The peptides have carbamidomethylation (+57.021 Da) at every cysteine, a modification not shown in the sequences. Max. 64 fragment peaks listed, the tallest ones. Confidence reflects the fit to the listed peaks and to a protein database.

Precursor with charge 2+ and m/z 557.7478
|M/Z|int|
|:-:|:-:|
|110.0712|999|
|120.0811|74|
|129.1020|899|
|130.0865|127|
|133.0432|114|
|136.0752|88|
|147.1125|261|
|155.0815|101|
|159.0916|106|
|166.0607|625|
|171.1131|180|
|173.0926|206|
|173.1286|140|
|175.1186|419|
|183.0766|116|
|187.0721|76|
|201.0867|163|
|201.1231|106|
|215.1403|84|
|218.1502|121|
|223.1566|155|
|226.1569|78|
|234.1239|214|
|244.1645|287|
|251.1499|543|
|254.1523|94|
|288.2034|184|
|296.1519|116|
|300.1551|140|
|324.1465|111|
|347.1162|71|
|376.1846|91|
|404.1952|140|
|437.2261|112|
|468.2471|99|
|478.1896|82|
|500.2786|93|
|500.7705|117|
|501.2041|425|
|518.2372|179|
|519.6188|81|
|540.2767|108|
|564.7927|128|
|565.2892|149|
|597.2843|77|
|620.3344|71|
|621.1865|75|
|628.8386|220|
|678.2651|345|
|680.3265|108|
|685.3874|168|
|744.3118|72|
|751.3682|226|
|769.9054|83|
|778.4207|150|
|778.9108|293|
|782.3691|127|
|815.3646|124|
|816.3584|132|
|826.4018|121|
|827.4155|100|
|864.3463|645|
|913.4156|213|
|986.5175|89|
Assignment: IHWCNCPK 0.99
Modified residues: only the fixed ones
Molecular formula: C48H71N15O12S2
Precursor mass error: -3.4 ppm
Share of listed intensity explained: 44%
Bond coverage: 7 of 7
Protein: Urokinase-type plasminogen activator (PLAU, P00749)
Taxon: Homo sapiens
Termini: one end was not made by the enzyme
Order not fixed by the main ion series: none
Peak identities:
* 110.0712 = imm. H
* 129.1020 = y1-18
* 130.0865 = y1-17
* 133.0432 = imm. C(cam)
* 147.1125 = y1
* 159.0916 = imm. W
* 223.1566 = a2
* 244.1645 = y2
* 251.1499 = b2
* 404.1952 = y3
* 437.2261 = b3
* 501.2041 = y7(2+)
* 518.2372 = y4
* 621.1865 = int. WCNC
* 678.2651 = y5
* 864.3463 = y6

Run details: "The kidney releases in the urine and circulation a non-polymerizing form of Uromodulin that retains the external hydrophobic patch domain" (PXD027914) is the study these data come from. The specimen is from Homo sapiens. The protease used was trypsin. Fragmented by HCD.